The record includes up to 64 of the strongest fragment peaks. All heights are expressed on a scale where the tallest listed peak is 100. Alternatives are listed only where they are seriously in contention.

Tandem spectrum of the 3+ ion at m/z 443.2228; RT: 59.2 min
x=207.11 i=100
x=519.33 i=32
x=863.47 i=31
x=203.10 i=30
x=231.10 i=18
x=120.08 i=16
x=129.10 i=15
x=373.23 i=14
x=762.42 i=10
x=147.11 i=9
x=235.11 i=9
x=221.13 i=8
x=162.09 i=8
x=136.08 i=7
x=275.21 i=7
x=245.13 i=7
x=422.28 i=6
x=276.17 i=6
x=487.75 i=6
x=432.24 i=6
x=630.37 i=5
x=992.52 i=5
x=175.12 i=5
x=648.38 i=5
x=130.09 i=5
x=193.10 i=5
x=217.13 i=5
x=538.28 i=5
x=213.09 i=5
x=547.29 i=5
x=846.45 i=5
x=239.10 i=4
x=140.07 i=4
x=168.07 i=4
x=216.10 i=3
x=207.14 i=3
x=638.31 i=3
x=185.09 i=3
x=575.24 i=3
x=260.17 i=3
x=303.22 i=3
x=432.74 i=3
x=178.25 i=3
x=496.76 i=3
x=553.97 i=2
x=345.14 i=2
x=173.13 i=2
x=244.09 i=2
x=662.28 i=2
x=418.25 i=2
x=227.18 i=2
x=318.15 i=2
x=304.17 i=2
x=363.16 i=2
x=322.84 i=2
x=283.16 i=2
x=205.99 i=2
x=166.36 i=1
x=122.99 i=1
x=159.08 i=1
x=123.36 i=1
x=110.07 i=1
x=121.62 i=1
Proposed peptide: SFTETNEPFKK
Probability: 0.99
Could also be: -
Mods: none
Molecular formula: C60H90N14O20
Precursor mass error: +0.7 ppm
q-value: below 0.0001
Protein match: Serine hydroxymethyltransferase (mel-32, P50432)
Position in protein: 473-483
Measured neutral mass: 1326.647 Da
Stretches of unproven order: S1-F2
Explained peaks:
x=207.11 i=100 ann=a2+
x=519.33 i=32 ann=y4+
x=863.47 i=31 ann=y7+
x=203.10 i=30 ann=int(TE-CO)
x=231.10 i=18 ann=int(TE)
x=120.08 i=16 ann=imm(F)
x=129.10 i=15 ann=y1-H2O+
x=373.23 i=14 ann=int(PFK)
x=762.42 i=10 ann=y6+
x=147.11 i=9 ann=y1+
x=235.11 i=9 ann=b2+
x=221.13 i=8 ann=unassigned
x=162.09 i=8 ann=unassigned
x=136.08 i=7 ann=unassigned
x=275.21 i=7 ann=y2+
x=245.13 i=7 ann=int(PF)
x=422.28 i=6 ann=y3+
x=276.17 i=6 ann=int(FK)
x=487.75 i=6 ann=y8-H2O++
x=432.24 i=6 ann=y7++
x=630.37 i=5 ann=y5-H2O+
x=992.52 i=5 ann=y8+
x=175.12 i=5 ann=unassigned
x=648.38 i=5 ann=y5+
x=130.09 i=5 ann=y1-NH3+
x=193.10 i=5 ann=unassigned
x=217.13 i=5 ann=int(PF-CO)
x=538.28 i=5 ann=y9-H2O++
x=213.09 i=5 ann=int(TE-H2O)
x=547.29 i=5 ann=y9++
x=846.45 i=5 ann=y7-NH3+
x=239.10 i=4 ann=unassigned
x=140.07 i=4 ann=unassigned
x=168.07 i=4 ann=unassigned
x=216.10 i=3 ann=int(TN)
x=207.14 i=3 ann=unassigned
x=638.31 i=3 ann=unassigned
x=185.09 i=3 ann=unassigned
x=575.24 i=3 ann=unassigned
x=260.17 i=3 ann=y4++
x=303.22 i=3 ann=unassigned
x=432.74 i=3 ann=unassigned
x=178.25 i=3 ann=unassigned
x=496.76 i=3 ann=y8++
x=553.97 i=2 ann=unassigned
x=345.14 i=2 ann=int(ETN)
x=173.13 i=2 ann=unassigned
x=244.09 i=2 ann=int(NE)
x=662.28 i=2 ann=b6-H2O+
x=418.25 i=2 ann=unassigned
x=227.18 i=2 ann=unassigned
x=318.15 i=2 ann=b3-H2O+
x=304.17 i=2 ann=unassigned
x=363.16 i=2 ann=unassigned
x=322.84 i=2 ann=unassigned
x=283.16 i=2 ann=unassigned
x=205.99 i=2 ann=unassigned
x=166.36 i=1 ann=unassigned
x=122.99 i=1 ann=unassigned
x=159.08 i=1 ann=unassigned
x=123.36 i=1 ann=unassigned
x=110.07 i=1 ann=unassigned
x=121.62 i=1 ann=unassigned

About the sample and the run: Sample origin: Caenorhabditis elegans. The study asks how two protective Pseudomonas isolates from the natural C. elegans microbiota change the host proteome. Wild-type worms were raised on peptone-free medium plates with lawns of P. lurida MYb11, P. fluorescens MYb115 or the control E. coli OP50, and were harvested as young adults, with four biological replicates per diet. Experimental condition: material: whole body; genotype: wild type; treatment: Pseudomonas lurida MYb11; time: 12 h post L4 (young adult); medium: peptone-free medium plates. The proteins had been digested by trypsin. Instrument: Orbitrap Fusion Lumos, HCD.